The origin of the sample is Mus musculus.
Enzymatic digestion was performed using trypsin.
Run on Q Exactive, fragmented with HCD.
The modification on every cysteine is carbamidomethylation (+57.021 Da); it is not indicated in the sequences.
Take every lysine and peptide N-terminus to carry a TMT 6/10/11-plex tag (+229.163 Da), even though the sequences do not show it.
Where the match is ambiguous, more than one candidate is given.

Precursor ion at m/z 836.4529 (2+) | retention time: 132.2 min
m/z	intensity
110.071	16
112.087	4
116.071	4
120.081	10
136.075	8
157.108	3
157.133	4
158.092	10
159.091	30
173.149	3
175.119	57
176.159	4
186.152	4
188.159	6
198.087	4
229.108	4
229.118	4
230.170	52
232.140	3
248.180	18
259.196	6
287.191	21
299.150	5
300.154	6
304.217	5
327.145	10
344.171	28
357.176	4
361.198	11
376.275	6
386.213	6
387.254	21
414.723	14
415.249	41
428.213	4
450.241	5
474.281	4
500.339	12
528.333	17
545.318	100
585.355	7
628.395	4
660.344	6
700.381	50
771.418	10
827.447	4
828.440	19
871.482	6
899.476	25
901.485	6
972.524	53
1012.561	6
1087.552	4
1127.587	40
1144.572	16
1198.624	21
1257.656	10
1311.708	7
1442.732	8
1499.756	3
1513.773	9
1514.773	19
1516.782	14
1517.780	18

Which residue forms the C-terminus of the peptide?
Arginine, R.

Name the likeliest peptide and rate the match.
  GQLGDAGALDAIWR - 0.99

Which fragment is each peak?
{"y1+ +R": 175.119, "y2+ +W": 361.198, "y3+ +I": 474.281, "y4+ +A": 545.318, "y5+ +D": 660.344, "y8+ +GAL": 901.485, "y9+ +A": 972.524, "y10+ +D": 1087.552, "y11+ +G": 1144.572, "y12+ +L": 1257.656, "b1+ +G": 287.191, "b2+ +Q": 415.249, "b3+ +L": 528.333, "b4+ +G": 585.355, "b5+ +D": 700.381, "b6+ +A": 771.418, "b7+ +G": 828.440, "b8+ +A": 899.476, "b9+ +L": 1012.561, "b10+ +D": 1127.587, "b11+ +A": 1198.624, "b12+ +I": 1311.708, "y1-H2O+": 157.108, "y1-NH3+": 158.092, "y2-NH3+": 344.171, "a1+": 259.196, "a2+": 387.254, "a3+": 500.339, "a8+": 871.482, "precursor-H2O++": 827.447, "internal LD": 229.118, "internal ALD": 300.154, "internal LGDA": 357.176, "immonium R-NH3": 112.087, "immonium W": 159.091, "intact tag": 230.170}

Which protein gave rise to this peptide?
Tyrosine-protein phosphatase non-receptor type 23 (Ptpn23, Q6PB44), residues 1239 to 1252.

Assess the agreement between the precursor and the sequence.
The mass error is -1.8 ppm, as the calculated m/z is 836.4544.

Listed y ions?
y1, y2, y3, y4, y5, y8, y9, y10, y11 and y12.